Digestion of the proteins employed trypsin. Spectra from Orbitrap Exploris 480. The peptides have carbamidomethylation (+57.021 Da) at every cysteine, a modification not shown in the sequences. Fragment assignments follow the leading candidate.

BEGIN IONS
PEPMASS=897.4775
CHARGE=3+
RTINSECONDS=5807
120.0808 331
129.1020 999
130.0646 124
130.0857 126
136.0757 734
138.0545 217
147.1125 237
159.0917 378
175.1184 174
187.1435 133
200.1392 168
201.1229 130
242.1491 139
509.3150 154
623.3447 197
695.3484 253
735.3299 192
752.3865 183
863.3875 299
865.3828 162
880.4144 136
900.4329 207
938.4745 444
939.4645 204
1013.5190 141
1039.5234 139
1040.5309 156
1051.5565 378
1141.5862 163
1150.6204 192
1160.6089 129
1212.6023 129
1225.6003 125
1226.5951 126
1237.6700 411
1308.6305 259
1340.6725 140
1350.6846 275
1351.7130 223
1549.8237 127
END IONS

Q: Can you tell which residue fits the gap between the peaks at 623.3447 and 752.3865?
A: Here the gap is 129.0418, a match for glutamate (E) with its residue mass of 129.0426.

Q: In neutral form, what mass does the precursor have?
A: Mass (neutral) 2689.411 Da, computed as (m/z − 1.00728) × 3.

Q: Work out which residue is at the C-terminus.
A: Residue: lysine (K).

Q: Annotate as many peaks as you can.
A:
y1 +K 147.11
y5 623.34
y6 +E 752.39
y7 +W 938.47
y8 +L 1051.56
y9 +V 1150.62
y10 +S 1237.67
y13 +AQL 1549.82
b2 +AK 200.14
b9 900.43
b10 +L 1013.52
b11 +Q 1141.59
b12 +A 1212.60
b13 +Q 1340.67
y1-H2O 129.10
y1-NH3 130.09
int(LS) 201.12
int(LQ) 242.15
immonium F 120.08
immonium W 159.09

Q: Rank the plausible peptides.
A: AKLDASAQDLQAQLSVLWESFNKK - confident

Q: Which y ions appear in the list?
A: y1, y5, y6, y7, y8, y9, y10 and y13.

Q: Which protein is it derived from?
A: Apolipoprotein A-IV (A0A8P4G643), residues 212 to 235.